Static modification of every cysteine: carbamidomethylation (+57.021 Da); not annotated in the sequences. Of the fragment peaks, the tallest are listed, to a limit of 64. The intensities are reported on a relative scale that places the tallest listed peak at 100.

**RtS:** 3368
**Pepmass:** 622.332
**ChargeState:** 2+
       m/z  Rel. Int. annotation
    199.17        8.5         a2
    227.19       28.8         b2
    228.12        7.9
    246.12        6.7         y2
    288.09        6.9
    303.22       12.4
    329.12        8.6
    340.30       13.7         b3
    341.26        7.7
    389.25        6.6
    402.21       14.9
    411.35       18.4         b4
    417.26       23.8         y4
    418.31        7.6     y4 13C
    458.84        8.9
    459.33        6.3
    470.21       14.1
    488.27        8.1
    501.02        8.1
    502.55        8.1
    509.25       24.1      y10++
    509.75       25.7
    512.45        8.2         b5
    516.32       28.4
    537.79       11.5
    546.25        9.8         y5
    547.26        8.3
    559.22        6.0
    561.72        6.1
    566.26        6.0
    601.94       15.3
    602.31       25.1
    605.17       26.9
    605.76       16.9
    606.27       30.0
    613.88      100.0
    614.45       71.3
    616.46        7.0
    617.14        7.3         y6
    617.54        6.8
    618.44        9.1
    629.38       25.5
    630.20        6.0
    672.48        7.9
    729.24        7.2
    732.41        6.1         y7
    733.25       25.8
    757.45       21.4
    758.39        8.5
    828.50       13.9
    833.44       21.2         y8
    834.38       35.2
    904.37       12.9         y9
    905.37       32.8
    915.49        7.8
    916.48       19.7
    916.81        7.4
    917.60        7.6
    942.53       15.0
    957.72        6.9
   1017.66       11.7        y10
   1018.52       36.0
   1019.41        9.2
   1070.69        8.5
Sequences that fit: {"LLLATDAEGNAR": "99%"}
Chemical formula: C52H90N16O19 | Intensity explained: 20% | Cleavages seen: 8 of 11 | Order not fixed by the main ion series: G9-N10, A11-R12

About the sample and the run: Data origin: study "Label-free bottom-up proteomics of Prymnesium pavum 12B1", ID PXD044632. Origin (species): Prymnesium parvum. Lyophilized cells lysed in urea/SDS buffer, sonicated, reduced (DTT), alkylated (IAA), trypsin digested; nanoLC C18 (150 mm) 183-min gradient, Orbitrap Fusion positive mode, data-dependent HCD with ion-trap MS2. Recorded for this sample: strain: 12B1; material: lyophilized cell pellet; extract: tryptic peptides (urea/SDS lysate). Digestion of the proteins employed trypsin. Acquisition: CID on Orbitrap Fusion. Fragment m/z values are accurate only to about 0.5.